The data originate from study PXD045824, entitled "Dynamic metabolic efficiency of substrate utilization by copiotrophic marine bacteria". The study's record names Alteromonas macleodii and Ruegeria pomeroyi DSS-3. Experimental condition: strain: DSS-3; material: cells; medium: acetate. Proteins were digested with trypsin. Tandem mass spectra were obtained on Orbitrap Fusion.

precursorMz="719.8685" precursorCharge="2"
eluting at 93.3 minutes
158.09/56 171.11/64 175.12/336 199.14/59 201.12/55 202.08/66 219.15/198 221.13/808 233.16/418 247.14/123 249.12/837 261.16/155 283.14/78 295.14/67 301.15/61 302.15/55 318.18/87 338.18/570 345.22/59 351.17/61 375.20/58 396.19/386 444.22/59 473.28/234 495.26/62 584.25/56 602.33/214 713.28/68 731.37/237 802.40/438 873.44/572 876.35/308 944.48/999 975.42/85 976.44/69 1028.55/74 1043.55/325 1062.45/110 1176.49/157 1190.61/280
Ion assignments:
* 175.12 = y1 +R
* 345.22 = y3 +AV
* 473.28 = y5 +GA
* 602.33 = y6 +E
* 731.37 = y7 +E
* 802.40 = y8 +A
* 873.44 = y9 +A
* 944.48 = y10 +A
* 1043.55 = y11 +V
* 1190.61 = y12 +F
* 249.12 = b2 +TF
* 396.19 = b3 +F
* 495.26 = b4 +V
* 158.09 = y1-NH3
* 221.13 = a2
* 171.11 = VA internal
* 219.15 = FV-CO internal
* 247.14 = FV internal
* 295.14 = FF internal
* 318.18 = FVA internal
Proposed peptides:
- TFFVAAAEEGAAVR: 0.99
Monoisotopic mass: 1437.7252 Da
Precursor error: -1.9 ppm
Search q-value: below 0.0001
Protein's organism: Ruegeria pomeroyi
Likely co-fragmented peptide: FLNSVYEMDYR [z=2] - b2 261.16, y2 338.18, b3 375.20, y4 584.25, y6 876.35, y7 975.42, y8 1062.45, y9 1176.49